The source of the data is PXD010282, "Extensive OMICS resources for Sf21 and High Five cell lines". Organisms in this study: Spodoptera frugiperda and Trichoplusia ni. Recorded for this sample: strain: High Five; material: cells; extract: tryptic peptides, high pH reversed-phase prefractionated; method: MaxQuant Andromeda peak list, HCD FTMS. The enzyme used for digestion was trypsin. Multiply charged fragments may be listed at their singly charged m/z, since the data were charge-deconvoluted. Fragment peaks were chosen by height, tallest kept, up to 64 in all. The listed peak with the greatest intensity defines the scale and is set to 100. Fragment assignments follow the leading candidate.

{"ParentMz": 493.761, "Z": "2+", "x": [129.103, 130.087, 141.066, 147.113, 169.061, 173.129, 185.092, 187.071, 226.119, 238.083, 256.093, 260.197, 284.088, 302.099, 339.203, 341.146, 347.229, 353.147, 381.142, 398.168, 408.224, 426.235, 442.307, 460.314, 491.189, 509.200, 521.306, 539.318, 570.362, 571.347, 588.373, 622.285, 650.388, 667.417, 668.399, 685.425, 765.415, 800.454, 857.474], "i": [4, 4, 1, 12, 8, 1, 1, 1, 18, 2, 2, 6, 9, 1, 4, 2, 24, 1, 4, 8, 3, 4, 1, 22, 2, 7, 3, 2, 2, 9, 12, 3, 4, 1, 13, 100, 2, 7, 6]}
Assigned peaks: y1 +K = 147.113, y2 +L = 260.197, y3 +S = 347.229, y4 +L = 460.314, y5 +Q = 588.373, y6 +P = 685.425, y7 +D = 800.454, y8 +G = 857.474, b2 +EG = 187.071, b3 +D = 302.099, y1-H2O = 129.103, y1-NH3 = 130.087, y4-H2O = 442.307, y5-H2O = 570.362, y5-NH3 = 571.347, y6-H2O = 667.417, y6-NH3 = 668.399, b2-H2O = 169.061, b3-H2O = 284.088, b4-H2O = 381.142, b5-H2O = 509.200, b6-H2O = 622.285, int(PQ) = 226.119, int(PQL) = 339.203, int(DPQ) = 341.146, int(GDPQ) = 398.168, int(PQLS) = 426.235, int(PQLSL) = 539.318
Possible peptides:
  EGDPQLSLK (99%)
Mods: none
Formula: C42H71N11O16
Theoretical neutral mass: 985.5080 Da
Bond coverage: 8 of 8
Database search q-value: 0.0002
From protein: Inosine-5'-monophosphate dehydrogenase (LOC113508532, A0A7E5X472)
Residues: 162-170